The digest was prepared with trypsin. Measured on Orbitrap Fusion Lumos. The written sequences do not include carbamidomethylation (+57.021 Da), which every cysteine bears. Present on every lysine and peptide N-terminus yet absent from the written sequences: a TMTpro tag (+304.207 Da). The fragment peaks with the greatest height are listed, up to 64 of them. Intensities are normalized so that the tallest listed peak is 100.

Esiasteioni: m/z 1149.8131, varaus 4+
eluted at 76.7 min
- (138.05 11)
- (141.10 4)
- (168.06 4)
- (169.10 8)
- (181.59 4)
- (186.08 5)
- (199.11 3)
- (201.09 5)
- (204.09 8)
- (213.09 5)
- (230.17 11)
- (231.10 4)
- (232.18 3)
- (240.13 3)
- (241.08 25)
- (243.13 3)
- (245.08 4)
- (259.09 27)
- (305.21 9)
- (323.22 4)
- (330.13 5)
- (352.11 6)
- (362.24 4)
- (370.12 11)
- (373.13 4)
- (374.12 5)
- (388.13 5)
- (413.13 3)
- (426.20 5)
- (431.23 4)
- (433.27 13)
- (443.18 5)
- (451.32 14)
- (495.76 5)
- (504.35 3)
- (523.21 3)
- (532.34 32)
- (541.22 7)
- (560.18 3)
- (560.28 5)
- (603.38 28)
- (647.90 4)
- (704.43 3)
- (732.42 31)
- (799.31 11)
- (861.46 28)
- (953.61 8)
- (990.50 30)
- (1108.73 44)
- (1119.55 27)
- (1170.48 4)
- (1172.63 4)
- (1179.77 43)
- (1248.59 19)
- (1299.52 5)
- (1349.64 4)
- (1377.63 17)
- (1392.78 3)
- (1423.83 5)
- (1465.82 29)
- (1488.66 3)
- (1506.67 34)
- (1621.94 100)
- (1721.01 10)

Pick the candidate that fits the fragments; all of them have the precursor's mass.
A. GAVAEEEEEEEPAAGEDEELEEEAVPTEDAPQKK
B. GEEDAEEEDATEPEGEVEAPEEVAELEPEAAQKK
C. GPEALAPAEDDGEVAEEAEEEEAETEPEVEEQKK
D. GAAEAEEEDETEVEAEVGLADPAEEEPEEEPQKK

A fits best. Matching the b and y ions to the spectrum gives 18 for A, 2 for B, 2 for C and 4 for D.

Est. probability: 0.99
Labelled peaks: 1621.94: y9, 1108.73: y4, 1179.77: y5, 1506.67: b11, 532.34: b3, 732.42: b5, 990.50: b7, 603.38: b4, 861.46: b6, 1119.55: b8, 259.09: internal EE, 241.08: internal EE-H2O, 1248.59: b9, 1377.63: b10, 451.32: y1, 433.27: b2, 370.12: internal EEE-H2O, 1721.01: y10, 305.21: whole tag, 169.10: internal PA, 541.22: internal PAAGED, 1423.83: y7, 201.09: internal AE, 443.18: internal PTED, 388.13: internal EEE, 213.09: internal TE-H2O, 374.12: internal EDE, 426.20: internal PAAGE, 330.13: internal AEE, 245.08: internal ED, 362.24: b1, 647.90: y6^2+, 141.10: internal PA-CO, 373.13: internal AGED, 231.10: internal TE, 1349.64: a10, 240.13: internal PAA, 199.11: internal PT, 504.35: a3, 243.13: internal EL, 1488.66: b11-H2O, 704.43: a5